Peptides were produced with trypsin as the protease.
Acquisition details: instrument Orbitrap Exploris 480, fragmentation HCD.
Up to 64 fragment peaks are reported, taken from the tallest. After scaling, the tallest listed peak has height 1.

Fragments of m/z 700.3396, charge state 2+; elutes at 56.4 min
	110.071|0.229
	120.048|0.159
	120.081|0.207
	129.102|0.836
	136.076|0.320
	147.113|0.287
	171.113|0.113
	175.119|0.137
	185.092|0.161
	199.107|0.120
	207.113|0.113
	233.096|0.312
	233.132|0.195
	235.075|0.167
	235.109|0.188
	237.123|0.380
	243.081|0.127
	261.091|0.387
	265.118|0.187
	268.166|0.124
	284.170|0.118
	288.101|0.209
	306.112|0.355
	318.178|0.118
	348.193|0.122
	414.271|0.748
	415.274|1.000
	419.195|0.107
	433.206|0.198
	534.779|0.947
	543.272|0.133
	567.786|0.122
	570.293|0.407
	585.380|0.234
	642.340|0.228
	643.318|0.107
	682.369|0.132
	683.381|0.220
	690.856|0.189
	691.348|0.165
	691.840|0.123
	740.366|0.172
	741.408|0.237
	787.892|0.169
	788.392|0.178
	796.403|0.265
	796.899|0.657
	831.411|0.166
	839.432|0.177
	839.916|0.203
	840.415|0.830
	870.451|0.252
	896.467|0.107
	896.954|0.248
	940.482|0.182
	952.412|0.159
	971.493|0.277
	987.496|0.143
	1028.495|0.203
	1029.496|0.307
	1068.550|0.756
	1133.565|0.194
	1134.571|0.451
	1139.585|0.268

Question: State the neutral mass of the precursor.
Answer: 1398.665 Da, obtained as 2 × (m/z − 1.00728).

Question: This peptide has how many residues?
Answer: Number of residues: 12.

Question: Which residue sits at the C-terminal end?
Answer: K (lysine).

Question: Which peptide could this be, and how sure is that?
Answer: EMAPTEVVQMHK, 99%

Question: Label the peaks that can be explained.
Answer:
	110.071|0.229 imm. H
	120.048|0.159 n/a
	120.081|0.207 n/a
	129.102|0.836 y(1)-H2O
	136.076|0.320 n/a
	147.113|0.287 y(1)
	171.113|0.113 n/a
	175.119|0.137 n/a
	185.092|0.161 n/a
	199.107|0.120 n/a
	207.113|0.113 n/a
	233.096|0.312 a(2)
	233.132|0.195 n/a
	235.075|0.167 n/a
	235.109|0.188 n/a
	237.123|0.380 n/a
	243.081|0.127 b(2)-H2O
	261.091|0.387 b(2)
	265.118|0.187 n/a
	268.166|0.124 n/a
	284.170|0.118 y(2)
	288.101|0.209 n/a
	306.112|0.355 n/a
	318.178|0.118 n/a
	348.193|0.122 n/a
	414.271|0.748 n/a
	415.274|1.000 n/a
	419.195|0.107 n/a
	433.206|0.198 n/a
	534.779|0.947 y(9)²⁺
	543.272|0.133 y(4)
	567.786|0.122 n/a
	570.293|0.407 y(10)²⁺
	585.380|0.234 n/a
	642.340|0.228 y(5)
	643.318|0.107 n/a
	682.369|0.132 n/a
	683.381|0.220 n/a
	690.856|0.189 n/a
	691.348|0.165 n/a
	691.840|0.123 n/a
	740.366|0.172 n/a
	741.408|0.237 y(6)
	787.892|0.169 n/a
	788.392|0.178 n/a
	796.403|0.265 n/a
	796.899|0.657 n/a
	831.411|0.166 n/a
	839.432|0.177 n/a
	839.916|0.203 n/a
	840.415|0.830 n/a
	870.451|0.252 y(7)
	896.467|0.107 n/a
	896.954|0.248 n/a
	940.482|0.182 n/a
	952.412|0.159 n/a
	971.493|0.277 y(8)
	987.496|0.143 n/a
	1028.495|0.203 n/a
	1029.496|0.307 n/a
	1068.550|0.756 y(9)
	1133.565|0.194 n/a
	1134.571|0.451 n/a
	1139.585|0.268 y(10)

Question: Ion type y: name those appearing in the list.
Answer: y1, y2, y4, y5, y6, y7, y8, y9 and y10.